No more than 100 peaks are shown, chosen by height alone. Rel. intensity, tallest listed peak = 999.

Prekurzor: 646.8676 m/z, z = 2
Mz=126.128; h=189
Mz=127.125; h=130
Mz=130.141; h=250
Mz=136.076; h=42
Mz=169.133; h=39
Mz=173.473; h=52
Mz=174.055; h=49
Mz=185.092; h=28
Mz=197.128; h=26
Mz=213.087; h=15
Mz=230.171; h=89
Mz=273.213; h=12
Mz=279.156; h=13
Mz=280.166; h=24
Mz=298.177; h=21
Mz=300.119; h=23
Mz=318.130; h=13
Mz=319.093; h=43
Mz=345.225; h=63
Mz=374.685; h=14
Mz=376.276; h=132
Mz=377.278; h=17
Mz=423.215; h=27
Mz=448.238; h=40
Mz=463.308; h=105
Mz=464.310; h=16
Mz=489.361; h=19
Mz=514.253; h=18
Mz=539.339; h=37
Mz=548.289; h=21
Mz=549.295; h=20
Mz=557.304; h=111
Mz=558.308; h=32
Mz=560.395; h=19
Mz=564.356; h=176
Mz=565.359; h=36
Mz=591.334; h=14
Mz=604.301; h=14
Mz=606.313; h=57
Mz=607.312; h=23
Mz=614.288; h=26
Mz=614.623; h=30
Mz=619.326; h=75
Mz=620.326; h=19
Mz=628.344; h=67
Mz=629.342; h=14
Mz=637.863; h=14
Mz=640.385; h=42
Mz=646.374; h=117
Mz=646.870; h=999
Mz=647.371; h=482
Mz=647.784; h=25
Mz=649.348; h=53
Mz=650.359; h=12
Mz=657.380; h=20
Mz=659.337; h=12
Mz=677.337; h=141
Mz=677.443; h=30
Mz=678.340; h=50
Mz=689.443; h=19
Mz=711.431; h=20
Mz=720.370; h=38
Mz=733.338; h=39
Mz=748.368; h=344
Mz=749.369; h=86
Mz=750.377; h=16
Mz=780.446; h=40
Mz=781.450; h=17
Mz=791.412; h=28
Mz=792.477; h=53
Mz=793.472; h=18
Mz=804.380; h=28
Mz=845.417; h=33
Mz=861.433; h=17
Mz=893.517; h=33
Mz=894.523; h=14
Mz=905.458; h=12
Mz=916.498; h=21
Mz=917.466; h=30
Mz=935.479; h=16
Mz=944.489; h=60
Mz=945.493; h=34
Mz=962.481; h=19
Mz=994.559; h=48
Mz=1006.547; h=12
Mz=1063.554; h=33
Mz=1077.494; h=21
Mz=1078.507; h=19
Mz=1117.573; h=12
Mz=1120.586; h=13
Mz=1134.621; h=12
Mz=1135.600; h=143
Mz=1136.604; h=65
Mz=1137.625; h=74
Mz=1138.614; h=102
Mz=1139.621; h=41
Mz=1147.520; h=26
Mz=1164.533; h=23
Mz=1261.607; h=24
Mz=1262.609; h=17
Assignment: [+229.1629]-GGMEEALK[+229.1629]
Reliability: 0.90
Modifications: a TMT 6/10/11-plex tag on the N-terminus and a TMT 6/10/11-plex tag on K8
Calculated mass: 1291.7212 Da
Precursor error: -0.4 ppm
Matched intensity: 42%
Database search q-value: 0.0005
Protein: BRO1 domain-containing protein (CHLRE_01g004350v5, A0A2K3E4X9)
Stretches of unproven order: G2-E4
Annotation: 126.128 is tag reporter | 127.125 is tag reporter | 130.141 is tag reporter | 230.171 is intact tag | 345.225 is y4++ | 376.276 is y1 | 377.278 is y1 M+1 | 489.361 is y2 | 560.395 is y3 | 604.301 is b4 | 637.863 is precursor-H2O++ | 646.870 is precursor++ | 647.371 is precursor++ M+1 | 689.443 is y4 | 733.338 is b5 | 804.380 is b6 | 917.466 is b7 | 1006.547 is y7

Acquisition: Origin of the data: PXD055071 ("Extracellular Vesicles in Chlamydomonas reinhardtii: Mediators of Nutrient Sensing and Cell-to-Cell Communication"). In terms of species, the sample is from Chlamydomonas reinhardtii. Conditions of this sample: material: extracellular vesicles from culture medium. The digesting enzyme was trypsin. The peptide ions were fragmented by HCD; the mass spectrometer was Orbitrap Fusion.